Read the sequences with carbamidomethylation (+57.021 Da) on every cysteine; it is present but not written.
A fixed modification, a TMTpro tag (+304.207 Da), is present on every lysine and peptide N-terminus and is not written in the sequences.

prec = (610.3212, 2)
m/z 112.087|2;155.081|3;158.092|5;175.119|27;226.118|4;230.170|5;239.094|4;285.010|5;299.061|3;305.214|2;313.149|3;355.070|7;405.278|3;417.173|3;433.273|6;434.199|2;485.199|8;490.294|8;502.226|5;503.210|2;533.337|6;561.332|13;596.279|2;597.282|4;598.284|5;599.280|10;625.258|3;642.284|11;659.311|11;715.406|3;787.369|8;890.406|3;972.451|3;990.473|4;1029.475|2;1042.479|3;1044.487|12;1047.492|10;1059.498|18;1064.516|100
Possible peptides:
- QGAPGASGDR, very high
Mods: only the fixed ones | Monoisotopic mass: 1218.6278 Da | Precursor mass error: +0.1 ppm | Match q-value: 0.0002 | Protein: Collagen alpha-1(II) chain (Col2a1, P28481) | Position in protein: 1007-1016 | Species: Mus musculus | Observed mass: 1218.628 Da | Order taken from the database: P4-G5, S7-D9
Identified fragments: [(112.09, "imm. R-NH3"), (158.09, "y1-NH3"), (175.12, "y1"), (226.12, "internal-GAP"), (305.21, "cleaved tag"), (313.15, "internal-PGAS"), (405.28, "a1"), (417.17, "y4-NH3"), (433.27, "b1"), (434.20, "y4"), (485.20, "internal-PGASGD"), (490.29, "b2"), (533.34, "a3"), (561.33, "b3"), (642.28, "y7-NH3"), (659.31, "y7"), (715.41, "b5"), (787.37, "y9")]

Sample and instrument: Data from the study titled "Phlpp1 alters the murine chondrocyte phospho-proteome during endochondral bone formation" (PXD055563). The origin of the sample is Mus musculus. Proteolysis was carried out with trypsin. Acquired on Orbitrap Fusion Lumos.